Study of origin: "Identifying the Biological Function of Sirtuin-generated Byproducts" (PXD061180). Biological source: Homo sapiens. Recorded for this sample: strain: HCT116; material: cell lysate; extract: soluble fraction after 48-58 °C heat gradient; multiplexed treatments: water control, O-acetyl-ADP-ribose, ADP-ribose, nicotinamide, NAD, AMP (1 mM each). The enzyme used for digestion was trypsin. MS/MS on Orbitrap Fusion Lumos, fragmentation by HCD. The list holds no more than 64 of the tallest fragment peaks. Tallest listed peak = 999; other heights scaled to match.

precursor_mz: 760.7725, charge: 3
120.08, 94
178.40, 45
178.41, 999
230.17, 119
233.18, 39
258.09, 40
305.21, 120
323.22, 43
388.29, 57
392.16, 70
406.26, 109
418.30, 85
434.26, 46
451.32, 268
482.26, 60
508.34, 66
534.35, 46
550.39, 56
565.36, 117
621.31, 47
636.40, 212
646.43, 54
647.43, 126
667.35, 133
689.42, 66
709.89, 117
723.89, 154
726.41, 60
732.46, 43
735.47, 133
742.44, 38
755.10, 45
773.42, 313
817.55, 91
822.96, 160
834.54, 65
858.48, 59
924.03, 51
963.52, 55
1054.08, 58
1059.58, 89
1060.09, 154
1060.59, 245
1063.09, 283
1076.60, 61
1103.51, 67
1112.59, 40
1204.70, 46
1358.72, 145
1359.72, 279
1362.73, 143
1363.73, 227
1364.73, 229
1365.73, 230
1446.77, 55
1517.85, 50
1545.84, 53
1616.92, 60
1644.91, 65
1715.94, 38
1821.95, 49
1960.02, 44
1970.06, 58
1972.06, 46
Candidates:
#1 (tmtpro)-EFRPEIPC(cam)IVVANK(tmtpro) (very high, 99%)
Modifications: a TMTpro tag on the N-terminus, carbamidomethylation on C8 and a TMTpro tag on K14; Monoisotopic mass: 2279.2957 Da; Error: -0.0 ppm; Matched intensity: 37%; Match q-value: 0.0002; Neutral mass: 2279.296 Da; Residues whose order the peaks leave open: F2-E5, P7-C8
Interpreted peaks: 451.32 = y1 | 565.36 = y2 | 636.40 = y3 | 735.47 = y4 | 834.54 = y5 | 1204.70 = y8 | 924.03 = y13 2+ | 434.26 = b1 | 963.52 = b5 | 482.26 = b5 2+ | 1076.60 = b6 | 667.35 = b8 2+ | 1446.77 = b9 | 723.89 = b9 2+ | 1545.84 = b10 | 773.42 = b10 2+ | 1644.91 = b11 | 822.96 = b11 2+ | 1715.94 = b12 | 858.48 = b12 2+ | 1059.58 = b6-NH3 | 406.26 = a1 | 1517.85 = a10 | 1616.92 = a11 | 755.10 = precursor-NH3 3+ | 120.08 = Imm-F | 305.21 = whole tag